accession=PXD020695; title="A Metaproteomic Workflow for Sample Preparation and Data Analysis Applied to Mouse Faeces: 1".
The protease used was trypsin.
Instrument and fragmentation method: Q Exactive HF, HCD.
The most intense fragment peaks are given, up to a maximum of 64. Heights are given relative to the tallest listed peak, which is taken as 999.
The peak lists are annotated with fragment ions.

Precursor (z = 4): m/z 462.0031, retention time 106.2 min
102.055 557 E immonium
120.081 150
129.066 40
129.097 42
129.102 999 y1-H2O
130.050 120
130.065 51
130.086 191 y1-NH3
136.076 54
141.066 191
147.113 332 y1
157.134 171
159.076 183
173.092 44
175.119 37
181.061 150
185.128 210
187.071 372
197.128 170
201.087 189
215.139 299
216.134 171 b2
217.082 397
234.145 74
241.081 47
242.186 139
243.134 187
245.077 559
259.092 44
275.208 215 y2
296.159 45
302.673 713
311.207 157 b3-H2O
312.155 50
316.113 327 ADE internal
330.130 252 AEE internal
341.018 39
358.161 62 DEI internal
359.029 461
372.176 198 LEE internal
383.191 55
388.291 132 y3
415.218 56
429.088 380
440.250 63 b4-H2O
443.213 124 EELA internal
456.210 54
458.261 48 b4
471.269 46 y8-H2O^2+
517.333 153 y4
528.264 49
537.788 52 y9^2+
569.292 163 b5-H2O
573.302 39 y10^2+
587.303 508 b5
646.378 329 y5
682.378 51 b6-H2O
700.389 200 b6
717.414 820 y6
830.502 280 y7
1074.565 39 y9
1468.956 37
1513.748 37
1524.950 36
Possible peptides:
1. SKLEELADEIAEEIKK: 99%
Mods: none; Chemical formula: C80H137N19O30; Calculated mass: 1843.9779 Da; Mass error: +2.9 ppm; Bond coverage: 12 of 15; Order not shown by the fragments: S1-K2, L3-E4, D8-E9